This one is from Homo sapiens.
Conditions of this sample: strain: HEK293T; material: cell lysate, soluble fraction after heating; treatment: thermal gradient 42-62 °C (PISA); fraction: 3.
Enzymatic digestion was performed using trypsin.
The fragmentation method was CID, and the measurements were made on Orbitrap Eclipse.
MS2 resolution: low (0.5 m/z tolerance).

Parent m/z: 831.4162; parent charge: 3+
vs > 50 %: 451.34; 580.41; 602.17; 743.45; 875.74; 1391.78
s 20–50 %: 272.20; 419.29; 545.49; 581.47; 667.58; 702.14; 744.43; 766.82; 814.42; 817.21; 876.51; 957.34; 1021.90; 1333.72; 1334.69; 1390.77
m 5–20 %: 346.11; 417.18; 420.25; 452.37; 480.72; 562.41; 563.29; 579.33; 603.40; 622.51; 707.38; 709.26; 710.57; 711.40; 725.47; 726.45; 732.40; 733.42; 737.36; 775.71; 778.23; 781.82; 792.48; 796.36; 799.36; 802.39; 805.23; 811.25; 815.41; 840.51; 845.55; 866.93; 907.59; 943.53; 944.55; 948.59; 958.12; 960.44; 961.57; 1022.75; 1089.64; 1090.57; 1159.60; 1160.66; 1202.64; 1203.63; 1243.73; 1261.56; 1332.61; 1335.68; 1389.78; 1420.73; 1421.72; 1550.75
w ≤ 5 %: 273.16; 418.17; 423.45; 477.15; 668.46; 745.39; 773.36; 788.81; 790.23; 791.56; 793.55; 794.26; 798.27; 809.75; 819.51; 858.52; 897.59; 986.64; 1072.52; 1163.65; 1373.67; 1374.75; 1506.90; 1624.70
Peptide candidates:
- [+304.2071]-NPSELDELMSEEAYEK[+304.2071] 99%
Molecular formula: C95[13C]14H172N20[15N]4O39S
Theoretical neutral mass: 2491.2285 Da
Mass error: -0.7 ppm
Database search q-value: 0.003
Residues whose order the peaks leave open: P2-E4
Marked peaks: b1 at 419.29 | b1 isotope at 420.25 | y1 at 451.34 | y1 isotope at 452.37 | b7 2+ at 545.49 | y2-H2O at 562.41 | y2-H2O isotope at 563.29 | y2 at 580.41 | y2 isotope at 581.47 | b8 2+ at 602.17 | b9 2+ at 667.58 | b10-H2O 2+ or y9 2+ at 702.14 | y3-H2O at 725.47 | b4 at 732.40 | y3 at 743.45 | y3 isotope at 744.43 | y4 at 814.42 | y4 isotope at 815.41 | b5 at 845.55 | b13 2+ at 875.74 | y5 at 943.53 | b14 2+ at 957.34 | b6 at 960.44 | b15 2+ at 1021.90 | b7 at 1089.64 | y7 at 1159.60 | b8 at 1202.64 | b9 at 1333.72 | b9 isotope at 1334.69 | b10 at 1420.73